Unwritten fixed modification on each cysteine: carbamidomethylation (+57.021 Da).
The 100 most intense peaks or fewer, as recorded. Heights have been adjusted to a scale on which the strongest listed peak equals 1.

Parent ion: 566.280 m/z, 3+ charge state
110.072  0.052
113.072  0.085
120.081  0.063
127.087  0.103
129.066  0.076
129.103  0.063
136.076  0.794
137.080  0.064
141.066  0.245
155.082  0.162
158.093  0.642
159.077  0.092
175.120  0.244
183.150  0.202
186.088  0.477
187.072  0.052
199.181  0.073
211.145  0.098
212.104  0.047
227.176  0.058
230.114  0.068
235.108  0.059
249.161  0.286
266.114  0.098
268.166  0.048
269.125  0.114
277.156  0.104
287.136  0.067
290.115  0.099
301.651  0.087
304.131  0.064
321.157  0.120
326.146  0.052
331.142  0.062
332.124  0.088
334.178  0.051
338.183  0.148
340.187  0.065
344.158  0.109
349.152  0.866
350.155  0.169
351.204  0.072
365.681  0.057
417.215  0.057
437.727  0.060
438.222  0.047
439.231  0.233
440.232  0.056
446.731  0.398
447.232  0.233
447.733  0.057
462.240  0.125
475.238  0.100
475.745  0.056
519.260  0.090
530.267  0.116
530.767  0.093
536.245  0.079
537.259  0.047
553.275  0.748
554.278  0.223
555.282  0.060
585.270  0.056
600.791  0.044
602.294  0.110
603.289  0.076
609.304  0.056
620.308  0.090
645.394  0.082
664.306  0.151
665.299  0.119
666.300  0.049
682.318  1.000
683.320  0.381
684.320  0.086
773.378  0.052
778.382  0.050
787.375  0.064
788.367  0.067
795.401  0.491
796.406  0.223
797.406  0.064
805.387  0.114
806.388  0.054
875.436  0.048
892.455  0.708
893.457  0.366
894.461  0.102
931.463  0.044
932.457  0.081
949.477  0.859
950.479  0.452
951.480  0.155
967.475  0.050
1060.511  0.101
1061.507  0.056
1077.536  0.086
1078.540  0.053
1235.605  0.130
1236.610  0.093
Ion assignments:
ion	m/z
y1	175.120
y2	338.183
y3	439.231
y4	553.275
y5	682.318
y6	795.401
y7	892.455
y7++	446.731
y8	949.477
y8++	475.238
y9	1077.536
y11	1235.605
b2	186.088
b3	349.152
b4	462.240
b5	519.260
b6	620.308
b8	805.387
y4-NH3	536.245
y5-H2O	664.306
y6-NH3	778.382
y7-NH3	875.436
y7-H2O++	437.727
y7-NH3++	438.222
y8-H2O	931.463
y8-NH3	932.457
y9-NH3	1060.511
y9-H2O++	530.267
y11-H2O++	609.304
b3-H2O	331.142
b3-NH3	332.124
b6-H2O	602.294
b8-H2O	787.375
b8-NH3	788.367
a2	158.093
a3	321.157
int. GP-CO	127.087
int. GT-H2O	141.066
int. GP	155.082
int. GT	159.077
int. PL-CO	183.150
int. PL	211.145
int. TQ-H2O	212.104
int. TQ	230.114
int. AY	235.108
int. YI-CO	249.161
int. GPL	268.166
int. GTQ-H2O	269.125
int. YI	277.156
int. GTQ	287.136
int. YIG	334.178
int. PLE	340.187
int. GTQG	344.158
int. PLENT	555.282
immonium Y	136.076
immonium Y isotope	137.080
b3 isotope	350.155
y3 isotope	440.232
y7++ isotope	447.232
y7++ 2nd isotope	447.733
y8++ isotope	475.745
y9-H2O++ isotope	530.767
y4 isotope	554.278
y5 isotope	683.320
y5 2nd isotope	684.320
y6 isotope	796.406
y6 2nd isotope	797.406
b8 isotope	806.388
y7 isotope	893.457
y7 2nd isotope	894.461
y8 isotope	950.479
y8 2nd isotope	951.480
y9-NH3 isotope	1061.507
y9 isotope	1078.540
y11 isotope	1236.610
Proposed peptides:
1. NAYIGTQGPLENTYR (confidence 90%)
Elemental formula: C74H113N21O25 | From protein: Tyrosine-protein phosphatase non-receptor type 9 (PTPN9, P43378) | Protein positions: 370-384 | Taxon: Homo sapiens | Stretches of unproven order: N1-A2

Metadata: This sample is of Homo sapiens origin. Proteins were subjected to digestion with trypsin. Dissociation method: HCD.